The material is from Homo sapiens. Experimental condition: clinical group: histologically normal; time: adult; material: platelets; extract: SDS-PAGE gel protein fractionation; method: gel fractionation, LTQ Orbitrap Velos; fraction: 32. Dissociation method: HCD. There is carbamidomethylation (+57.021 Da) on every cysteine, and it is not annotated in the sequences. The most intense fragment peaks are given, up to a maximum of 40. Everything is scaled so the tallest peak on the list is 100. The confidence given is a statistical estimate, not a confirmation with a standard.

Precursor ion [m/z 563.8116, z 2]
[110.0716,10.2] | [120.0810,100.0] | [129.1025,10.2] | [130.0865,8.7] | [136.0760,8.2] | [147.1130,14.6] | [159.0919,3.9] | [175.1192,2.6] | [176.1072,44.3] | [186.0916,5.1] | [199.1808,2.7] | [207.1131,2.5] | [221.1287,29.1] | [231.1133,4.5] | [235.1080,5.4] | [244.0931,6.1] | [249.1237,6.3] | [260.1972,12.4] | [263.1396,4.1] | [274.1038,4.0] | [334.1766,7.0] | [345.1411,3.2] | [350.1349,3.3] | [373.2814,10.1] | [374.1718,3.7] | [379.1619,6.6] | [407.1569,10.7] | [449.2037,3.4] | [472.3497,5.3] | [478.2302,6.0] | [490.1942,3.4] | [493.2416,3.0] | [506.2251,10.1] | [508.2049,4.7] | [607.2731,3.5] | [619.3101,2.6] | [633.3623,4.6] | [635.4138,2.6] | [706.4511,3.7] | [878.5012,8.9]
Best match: FTGDAYVILK (very strong, 99%)
Modified residues: none; Theoretical neutral mass: 1125.6070 Da; Precursor mass error: +1.5 ppm; Bond coverage: 7 of 9; Source protein: Gelsolin (GSN, P06396); Protein positions: 90-99; Stretches of unproven order: F1-T2, G3-D4
Annotation: 120.0810 [imm F]; 221.1287 [a(2)]; 147.1130 [y(1)]; 260.1972 [y(2)]; 407.1569 [GDAY internal]; 129.1025 [y(1)-H2O]; 373.2814 [y(3)]; 878.5012 [y(8)]; 130.0865 [y(1)-NH3]; 136.0760 [imm Y]; 334.1766 [AYV internal]; 249.1237 [b(2)]; 244.0931 [GDA internal]; 235.1080 [AY internal]; 472.3497 [y(4)]; 231.1133 [b(2)-H2O]; 263.1396 [YV internal]; 274.1038 [TGD internal]; 706.4511 [y(6)]; 449.2037 [DAYV internal]; 350.1349 [DAY internal]; 345.1411 [TGDA internal]; 635.4138 [y(5)]; 207.1131 [AY-CO internal]